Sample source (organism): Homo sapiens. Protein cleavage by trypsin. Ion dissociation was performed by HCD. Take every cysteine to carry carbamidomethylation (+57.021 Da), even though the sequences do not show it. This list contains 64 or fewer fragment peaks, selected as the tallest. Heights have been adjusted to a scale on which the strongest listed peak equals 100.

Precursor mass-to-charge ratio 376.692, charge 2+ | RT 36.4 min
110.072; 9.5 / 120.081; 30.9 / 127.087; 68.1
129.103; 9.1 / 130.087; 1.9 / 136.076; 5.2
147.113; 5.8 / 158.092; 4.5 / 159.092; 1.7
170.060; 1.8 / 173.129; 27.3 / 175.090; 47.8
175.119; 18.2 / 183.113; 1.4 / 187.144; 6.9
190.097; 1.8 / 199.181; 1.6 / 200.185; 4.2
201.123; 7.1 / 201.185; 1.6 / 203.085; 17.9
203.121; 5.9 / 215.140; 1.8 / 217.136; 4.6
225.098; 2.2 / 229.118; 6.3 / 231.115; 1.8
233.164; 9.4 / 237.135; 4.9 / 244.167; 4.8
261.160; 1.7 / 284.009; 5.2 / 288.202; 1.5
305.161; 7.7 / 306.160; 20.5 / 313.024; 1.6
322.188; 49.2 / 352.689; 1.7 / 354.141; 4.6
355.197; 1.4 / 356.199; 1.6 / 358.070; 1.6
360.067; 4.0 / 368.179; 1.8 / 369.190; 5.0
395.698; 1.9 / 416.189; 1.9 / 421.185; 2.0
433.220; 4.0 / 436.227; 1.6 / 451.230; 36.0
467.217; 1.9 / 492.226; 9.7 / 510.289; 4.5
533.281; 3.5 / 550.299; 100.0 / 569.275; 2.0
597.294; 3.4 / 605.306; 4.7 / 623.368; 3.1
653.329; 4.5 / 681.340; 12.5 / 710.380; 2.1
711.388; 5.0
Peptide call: AMVEFR (confidence 0.99)
Explained intensity: 56%; Taxon: Homo sapiens; Neutral mass: 751.369 Da; Residues the ladder does not order: none
Ions assigned: y4 = 550.299; y2 = 322.188; a2 = 175.090; y3 = 451.230; imm F = 120.081; y1 = 175.119; b2 = 203.085; y5 = 681.340; y2-NH3 = 305.161; int(VE-CO) = 201.123; int(VE) = 229.118; int(MV-CO) = 203.121; y1-NH3 = 158.092; y3-H2O = 433.220; int(MV) = 231.115; precursor-NH3^2 = 368.179